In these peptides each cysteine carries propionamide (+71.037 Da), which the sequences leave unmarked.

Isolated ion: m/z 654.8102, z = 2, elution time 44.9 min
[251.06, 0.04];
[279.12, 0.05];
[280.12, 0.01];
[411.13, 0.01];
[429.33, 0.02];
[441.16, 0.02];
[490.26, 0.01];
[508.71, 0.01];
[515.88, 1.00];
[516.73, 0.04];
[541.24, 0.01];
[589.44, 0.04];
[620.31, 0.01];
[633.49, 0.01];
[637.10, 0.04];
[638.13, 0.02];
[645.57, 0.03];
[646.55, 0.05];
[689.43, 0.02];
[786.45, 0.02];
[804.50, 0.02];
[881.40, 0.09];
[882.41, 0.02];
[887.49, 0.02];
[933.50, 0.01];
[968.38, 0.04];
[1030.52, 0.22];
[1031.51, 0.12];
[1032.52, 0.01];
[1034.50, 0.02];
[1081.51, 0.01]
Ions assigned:
mz,ion
490.26,y4+
1030.52,y9+
515.88,y9++
589.44,y10++ +F
279.12,b2+ +MF
786.45,y7-H2O+
251.06,a2+
646.55,parent-NH3++
1031.51,y9+ isotope
First choice: MFPEDQAETLK - 99%
Mods: none | Elemental formula: C57H89N13O20S | Theoretical neutral mass: 1307.6068 Da | Precursor neutral mass: 1307.606 Da

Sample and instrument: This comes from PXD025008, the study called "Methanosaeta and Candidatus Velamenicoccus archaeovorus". Differential ultracentrifugation (10 000 S and 100 S), protein extraction, SDS-PAGE with 10 slices per lane, in-gel trypsin digestion, C18 ZipTip cleanup, Easy-nLC II nano-HPLC with LTQ Orbitrap Velos MS/MS. Conditions of this sample: run type: fraction series; organism: Methanosaeta and Candidatus Velamenicoccus archaeovorus (enrichment culture); material: cells; medium: methanogenic medium with limonene as carbon source; fraction: gel slice 02. Digested with trypsin. Setup: LTQ Orbitrap Velos, CID. Fragment m/z values are accurate only to about 0.5.